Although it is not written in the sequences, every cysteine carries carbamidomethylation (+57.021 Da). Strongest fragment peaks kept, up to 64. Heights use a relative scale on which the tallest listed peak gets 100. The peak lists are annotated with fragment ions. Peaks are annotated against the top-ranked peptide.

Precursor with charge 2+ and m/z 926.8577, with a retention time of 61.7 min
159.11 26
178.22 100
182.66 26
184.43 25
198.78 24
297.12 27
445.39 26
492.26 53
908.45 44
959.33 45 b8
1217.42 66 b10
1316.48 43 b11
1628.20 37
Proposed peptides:
1. GCHESCLDEEVEGQGF: 0.60
Measured neutral mass: 1851.701 Da

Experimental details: Sample source (organism): Homo sapiens. Conditions of this sample: material: retinal pigment epithelium, organelle-enriched fraction; clinical group: no AMD (Minnesota Grading System stage 1). The proteins had been digested by trypsin. MS used: Orbitrap Fusion Lumos.